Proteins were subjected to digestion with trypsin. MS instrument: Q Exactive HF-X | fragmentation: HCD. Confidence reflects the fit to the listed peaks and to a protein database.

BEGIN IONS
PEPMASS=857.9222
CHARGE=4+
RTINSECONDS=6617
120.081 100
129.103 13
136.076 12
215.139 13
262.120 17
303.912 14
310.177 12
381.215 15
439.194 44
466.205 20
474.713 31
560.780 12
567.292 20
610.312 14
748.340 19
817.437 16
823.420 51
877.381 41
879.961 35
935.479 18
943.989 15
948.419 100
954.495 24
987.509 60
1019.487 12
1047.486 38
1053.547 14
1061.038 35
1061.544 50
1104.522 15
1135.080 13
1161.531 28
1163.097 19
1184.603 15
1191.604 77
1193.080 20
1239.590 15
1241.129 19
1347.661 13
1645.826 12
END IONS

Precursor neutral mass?
Taking the proton mass 1.00728 off the m/z and then multiplying by 4 gives 3427.660 Da.

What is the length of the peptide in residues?
29 amino acid residues.

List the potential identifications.
FRQDSNEAVGGFFSQIGQLYMVHHLWAYK - 0.99

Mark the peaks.
y2 310.177, y3 381.215, y4 567.292, y6 817.437, y7 954.495, y9 1184.603, y10 1347.661, y13 1645.826, y13^2+ 823.420, y14^2+ 879.961, y15^2+ 943.989, y16^2+ 987.509, y17^2+ 1061.038, y19^2+ 1163.097, y20^2+ 1191.604, y21^2+ 1241.129, b6 748.340, b7 877.381, b7^2+ 439.194, b8 948.419, b8^2+ 474.713, b9 1047.486, b10 1104.522, b11 1161.531, y1-H2O 129.103, y15-NH3^2+ 935.479, b8-NH3^2+ 466.205, a9 1019.487, internal GGF 262.120, imm F 120.081, imm Y 136.076, y17^2+ 13C 1061.544

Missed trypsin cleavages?
1 missed, following R2.

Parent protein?
Glioblastoma amplified sequence (Nipsnap2, Q7TMG8), residues 207 to 235.

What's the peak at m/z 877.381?
The signal at m/z 877.381 corresponds to b7, namely the first 7 residues (FRQDSNE), charge 1+.

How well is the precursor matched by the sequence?
A theoretical m/z of 857.9213 puts the error at +1.1 ppm.